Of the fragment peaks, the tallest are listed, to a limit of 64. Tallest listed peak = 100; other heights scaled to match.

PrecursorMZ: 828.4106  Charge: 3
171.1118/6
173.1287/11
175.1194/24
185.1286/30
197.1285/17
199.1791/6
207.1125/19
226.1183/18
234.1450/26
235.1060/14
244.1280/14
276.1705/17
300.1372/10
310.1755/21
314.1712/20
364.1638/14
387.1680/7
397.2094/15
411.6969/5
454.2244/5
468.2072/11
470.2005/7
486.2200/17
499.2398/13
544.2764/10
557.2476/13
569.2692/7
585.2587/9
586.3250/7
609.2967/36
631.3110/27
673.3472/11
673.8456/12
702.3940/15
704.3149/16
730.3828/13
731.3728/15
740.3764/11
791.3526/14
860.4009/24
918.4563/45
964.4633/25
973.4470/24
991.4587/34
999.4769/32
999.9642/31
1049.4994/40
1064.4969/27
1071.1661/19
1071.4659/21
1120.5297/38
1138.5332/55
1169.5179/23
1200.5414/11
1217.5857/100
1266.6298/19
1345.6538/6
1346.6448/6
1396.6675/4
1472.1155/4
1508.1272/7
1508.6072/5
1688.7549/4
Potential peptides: {"FSFANHSSLFKPAMSTVSFYSK": "99%"}
Chemical formula: C116H167N27O32S
Calculated monoisotopic mass: 2482.1991 Da
Mass error: +4.4 ppm
Explained intensity: 54%
Bonds covered: 14 of 21
Source protein: N-acetyltransferase ESCO2 (Esco2, Q8CIB9)
Location: 78-99
Species: Mus musculus
Neutral mass: 2482.210 Da
Order not shown by the fragments: F1-S2, F3-H6, S8-L9, S15-T16, S21-K22
Ion assignments: [(207.1125, "a2"), (234.1450, "y2"), (235.1060, "b2"), (276.1705, "internal FK"), (300.1372, "internal PAM"), (364.1638, "b3-18"), (387.1680, "b7-18^2"), (397.2094, "y3"), (544.2764, "y4"), (609.2967, "y11^2"), (631.3110, "y5"), (673.3472, "y12^2"), (673.8456, "y12^2 isotope"), (704.3149, "b6"), (730.3828, "y6"), (791.3526, "b7"), (918.4563, "y8"), (973.4470, "b9-18"), (991.4587, "b9"), (1049.4994, "y9"), (1120.5297, "y10"), (1138.5332, "b10"), (1217.5857, "y11"), (1266.6298, "b11"), (1345.6538, "b12-18"), (1346.6448, "b12-17")]

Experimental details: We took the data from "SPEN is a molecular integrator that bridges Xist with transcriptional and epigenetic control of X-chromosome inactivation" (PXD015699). The material is from Mus musculus. Digestion of the proteins employed trypsin. Data were collected with HCD fragmentation on Q Exactive HF-X.